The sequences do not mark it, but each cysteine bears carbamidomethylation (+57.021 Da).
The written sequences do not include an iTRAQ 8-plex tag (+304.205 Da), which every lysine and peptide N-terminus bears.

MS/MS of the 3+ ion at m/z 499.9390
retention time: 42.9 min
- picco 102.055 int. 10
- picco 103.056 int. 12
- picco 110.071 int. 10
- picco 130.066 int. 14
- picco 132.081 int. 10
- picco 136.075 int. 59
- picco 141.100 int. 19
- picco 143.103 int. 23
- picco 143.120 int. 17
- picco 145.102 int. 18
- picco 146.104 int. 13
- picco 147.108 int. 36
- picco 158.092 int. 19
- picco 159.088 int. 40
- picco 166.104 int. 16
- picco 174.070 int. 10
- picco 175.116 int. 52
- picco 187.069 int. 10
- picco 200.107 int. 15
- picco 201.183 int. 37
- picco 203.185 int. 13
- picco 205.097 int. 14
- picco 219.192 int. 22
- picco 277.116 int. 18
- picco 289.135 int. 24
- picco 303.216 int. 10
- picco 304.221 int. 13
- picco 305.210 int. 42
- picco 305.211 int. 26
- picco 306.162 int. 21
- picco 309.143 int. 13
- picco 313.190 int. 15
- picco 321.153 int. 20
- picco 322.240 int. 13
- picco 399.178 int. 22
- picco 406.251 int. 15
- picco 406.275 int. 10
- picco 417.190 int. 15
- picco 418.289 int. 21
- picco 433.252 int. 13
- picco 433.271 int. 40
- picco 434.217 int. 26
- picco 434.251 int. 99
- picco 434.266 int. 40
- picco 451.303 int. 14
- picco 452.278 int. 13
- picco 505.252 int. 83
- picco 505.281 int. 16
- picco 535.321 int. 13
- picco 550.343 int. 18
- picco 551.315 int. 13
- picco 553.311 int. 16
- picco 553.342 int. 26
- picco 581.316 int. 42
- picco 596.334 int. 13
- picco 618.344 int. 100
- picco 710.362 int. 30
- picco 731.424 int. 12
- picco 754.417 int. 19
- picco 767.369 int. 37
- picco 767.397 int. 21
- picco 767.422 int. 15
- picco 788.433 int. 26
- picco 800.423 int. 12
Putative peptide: EFEGLLAQMR
Match probability: 99%
Modified residues: only the fixed ones; Error: -0.8 ppm; Matched intensity: 40%; Bond coverage: 9 of 9; Protein: LIM and calponin homology domains 1 (LIMCH1, A0ABI7ZIM3); Taxon: Felis catus; Precursor neutral mass: 1496.795 Da; Order not fixed by the main ion series: none
Ion assignments: 175.116 (y1), 306.162 (y2), 434.217 (y3), 505.252 (y4), 618.344 (y5), 731.424 (y6), 788.433 (y7), 434.251 (b1), 581.316 (b2), 710.362 (b3), 767.397 (b4), 158.092 (y1-NH3), 289.135 (y2-NH3), 417.190 (y3-NH3), 406.251 (a1), 102.055 (imm(E)), 305.211 (tag ion)

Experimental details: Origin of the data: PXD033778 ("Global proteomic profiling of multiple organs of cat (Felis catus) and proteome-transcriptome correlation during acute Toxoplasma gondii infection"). Biological source: Felis catus. The protease used was trypsin. The mass spectrometer used for acquisition was TripleTOF 5600.